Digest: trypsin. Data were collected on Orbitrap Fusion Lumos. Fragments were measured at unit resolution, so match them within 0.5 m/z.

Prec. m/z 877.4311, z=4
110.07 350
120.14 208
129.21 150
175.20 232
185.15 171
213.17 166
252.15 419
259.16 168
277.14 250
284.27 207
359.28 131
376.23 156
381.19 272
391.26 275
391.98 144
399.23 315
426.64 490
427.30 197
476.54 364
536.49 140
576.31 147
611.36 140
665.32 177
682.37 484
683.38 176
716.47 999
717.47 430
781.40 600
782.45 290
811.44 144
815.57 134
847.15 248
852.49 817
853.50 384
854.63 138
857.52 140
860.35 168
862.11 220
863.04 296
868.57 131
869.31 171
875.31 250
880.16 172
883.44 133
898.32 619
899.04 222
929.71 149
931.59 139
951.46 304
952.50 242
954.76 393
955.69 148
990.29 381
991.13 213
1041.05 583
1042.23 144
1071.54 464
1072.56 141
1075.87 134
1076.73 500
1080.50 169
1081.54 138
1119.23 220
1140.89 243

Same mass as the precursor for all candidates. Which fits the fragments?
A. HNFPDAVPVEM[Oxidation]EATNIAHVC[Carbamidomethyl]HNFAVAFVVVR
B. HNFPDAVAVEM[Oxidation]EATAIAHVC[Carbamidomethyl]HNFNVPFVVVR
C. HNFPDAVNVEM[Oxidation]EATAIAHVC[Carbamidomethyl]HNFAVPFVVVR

The peptide is HNFPDAVAVEM[Oxidation]EATAIAHVC[Carbamidomethyl]HNFNVPFVVVR (B). For the b and y ions, the match counts are 11 for A, 25 for B and 12 for C.

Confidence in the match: almost certain
Labelled peaks:
175.20  y1
716.47  y6
815.57  y7
929.71  y8
1076.73  y9
954.76  y16++
990.29  y17++
1140.89  y20++
252.15  b2
399.23  b3
611.36  b5
682.37  b6
781.40  b7
391.26  b7++
852.49  b8
426.64  b8++
951.46  b9
476.54  b9++
1080.50  b10
381.19  b3-H2O
665.32  b6-NH3
883.44  b17-H2O++
898.32  y15++ or b24+++
110.07  imm H
120.14  imm F
683.38  b6 isotope
717.47  y6 isotope
782.45  b7 isotope
853.50  b8 isotope
1081.54  b10 isotope